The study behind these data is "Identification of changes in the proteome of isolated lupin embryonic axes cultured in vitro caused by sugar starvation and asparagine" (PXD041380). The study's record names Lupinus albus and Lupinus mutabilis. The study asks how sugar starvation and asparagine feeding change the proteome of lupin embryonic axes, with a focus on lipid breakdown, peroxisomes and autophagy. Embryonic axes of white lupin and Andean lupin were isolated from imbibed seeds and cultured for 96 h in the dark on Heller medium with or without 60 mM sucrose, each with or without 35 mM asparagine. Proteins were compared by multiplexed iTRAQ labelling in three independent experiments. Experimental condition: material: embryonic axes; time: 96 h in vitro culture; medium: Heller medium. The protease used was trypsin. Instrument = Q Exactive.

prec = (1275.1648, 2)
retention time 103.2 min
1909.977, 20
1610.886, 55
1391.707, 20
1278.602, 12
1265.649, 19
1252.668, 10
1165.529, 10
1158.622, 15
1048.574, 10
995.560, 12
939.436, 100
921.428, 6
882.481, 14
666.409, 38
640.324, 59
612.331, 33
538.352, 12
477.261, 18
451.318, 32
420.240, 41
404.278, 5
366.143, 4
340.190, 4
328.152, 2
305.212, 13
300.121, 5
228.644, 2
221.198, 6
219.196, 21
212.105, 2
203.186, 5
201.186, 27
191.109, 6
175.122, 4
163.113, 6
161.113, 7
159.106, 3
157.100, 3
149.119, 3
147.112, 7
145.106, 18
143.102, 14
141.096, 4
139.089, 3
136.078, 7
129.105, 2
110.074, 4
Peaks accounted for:
136.078  immonium Y
300.121  int(PSD)
305.212  intact tag
420.240  b1
451.318  y1
477.261  b2
538.352  y2
612.331  a3
640.324  b3
666.409  y4
882.481  y6
921.428  b6-H2O
939.436  b6
995.560  y7
1158.622  y8
1165.529  b8
1278.602  b9
1391.707  b10
1610.886  y12
1909.977  y15
Suggested sequence: (itraq8)-DGYPSDPELIYLTDGASK(itraq8)
Certainty: 99%
Modifications: an iTRAQ 8-plex tag on the N-terminus and an iTRAQ 8-plex tag on K18
Calculated mass: 2548.3158 Da
Error: -0.3 ppm
Matched intensity: 72%
Measured neutral mass: 2548.315 Da